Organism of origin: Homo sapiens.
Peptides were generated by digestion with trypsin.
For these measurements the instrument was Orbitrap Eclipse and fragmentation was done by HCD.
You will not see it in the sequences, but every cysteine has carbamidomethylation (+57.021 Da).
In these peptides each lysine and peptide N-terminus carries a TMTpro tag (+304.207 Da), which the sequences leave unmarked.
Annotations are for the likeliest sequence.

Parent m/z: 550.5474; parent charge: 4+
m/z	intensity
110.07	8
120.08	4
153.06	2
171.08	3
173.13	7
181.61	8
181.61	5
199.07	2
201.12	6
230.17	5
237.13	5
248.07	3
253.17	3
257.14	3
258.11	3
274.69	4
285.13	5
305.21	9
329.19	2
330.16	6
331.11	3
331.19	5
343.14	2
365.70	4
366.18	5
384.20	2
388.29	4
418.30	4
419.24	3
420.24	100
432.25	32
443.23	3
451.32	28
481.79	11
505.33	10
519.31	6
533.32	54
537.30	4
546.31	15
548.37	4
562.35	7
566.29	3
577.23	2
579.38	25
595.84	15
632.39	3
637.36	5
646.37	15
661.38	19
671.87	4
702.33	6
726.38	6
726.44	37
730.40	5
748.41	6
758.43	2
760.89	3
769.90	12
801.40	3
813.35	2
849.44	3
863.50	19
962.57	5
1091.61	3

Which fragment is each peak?
110.07 [imm. H], 120.08 [imm. F], 173.13 [int TV-28], 201.12 [int TV], 237.13 [int VH], 248.07 [int SC], 257.14 [int HF-28], 285.13 [int HF], 305.21 [tag ion], 330.16 [int TVE], 366.18 [int EVH], 384.20 [int VHF], 420.24 [b1], 432.25 [y4^2], 451.32 [y1], 481.79 [y5^2], 505.33 [a2], 533.32 [b2], 537.30 [y6-18^2], 546.31 [y6^2], 562.35 [y2-17], 579.38 [y2], 595.84 [y7^2], 637.36 [y8-18^2], 646.37 [y8^2], 661.38 [b3], 726.38 [y9^2], 726.44 [y3], 730.40 [b4-18], 748.41 [b4], 760.89 [y10-18^2], 769.90 [y10^2], 863.50 [y4], 962.57 [y5], 1091.61 [y6]

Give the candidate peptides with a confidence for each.
DIQSCTVEVHFQK (prob. 99%)

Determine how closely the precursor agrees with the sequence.
With a calculated m/z of 550.5485, the error comes to -2.1 ppm.

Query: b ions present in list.
b1, b2, b3 and b4.

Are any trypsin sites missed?
Missed cleavages: none.

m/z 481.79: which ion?
The ion y5^2 gives the peak at m/z 481.79; it corresponds to the last 5 residues (VHFQK), charge 2+.